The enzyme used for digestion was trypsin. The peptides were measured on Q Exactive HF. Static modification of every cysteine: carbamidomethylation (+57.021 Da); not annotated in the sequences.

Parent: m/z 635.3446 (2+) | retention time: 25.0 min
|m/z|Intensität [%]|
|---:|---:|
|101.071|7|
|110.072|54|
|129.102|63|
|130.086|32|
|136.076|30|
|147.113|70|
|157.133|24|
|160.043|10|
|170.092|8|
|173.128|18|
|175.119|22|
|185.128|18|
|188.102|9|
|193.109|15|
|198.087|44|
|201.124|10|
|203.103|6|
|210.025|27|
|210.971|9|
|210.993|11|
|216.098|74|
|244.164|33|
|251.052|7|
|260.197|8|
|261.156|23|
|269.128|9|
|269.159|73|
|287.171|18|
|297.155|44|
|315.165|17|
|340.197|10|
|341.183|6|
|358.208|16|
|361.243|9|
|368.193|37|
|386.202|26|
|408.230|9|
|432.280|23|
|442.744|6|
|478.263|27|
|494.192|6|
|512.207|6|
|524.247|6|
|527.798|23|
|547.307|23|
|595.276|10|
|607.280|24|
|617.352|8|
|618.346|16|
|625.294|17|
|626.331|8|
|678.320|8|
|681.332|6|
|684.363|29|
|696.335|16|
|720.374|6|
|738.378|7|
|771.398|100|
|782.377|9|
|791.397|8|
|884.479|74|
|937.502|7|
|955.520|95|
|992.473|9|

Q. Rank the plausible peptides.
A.
#1 GGTVALSHDATIK, confident

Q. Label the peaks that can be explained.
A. 147.11 y(1); 260.20 y(2); 361.24 y(3); 432.28 y(4); 547.31 y(5); 684.36 y(6); 771.40 y(7); 884.48 y(8); 442.74 y(8)++; 955.52 y(9); 478.26 y(9)++; 527.80 y(10)++; 216.10 b(3); 315.17 b(4); 386.20 b(5); 129.10 y(1)-H2O; 130.09 y(1)-NH3; 937.50 y(9)-H2O; 198.09 b(3)-H2O; 297.16 b(4)-H2O; 368.19 b(5)-H2O; 992.47 b(11)-H2O; 188.10 a(3); 287.17 a(4); 358.21 a(5); 626.33 precursor-H2O++; 157.13 int AL-CO; 173.13 int TV-CO; 185.13 int AL; 201.12 int TV; 110.07 immonium H

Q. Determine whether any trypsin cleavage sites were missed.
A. No, none.

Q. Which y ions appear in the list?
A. y1, y2, y3, y4, y5, y6, y7, y8, y9 and y10.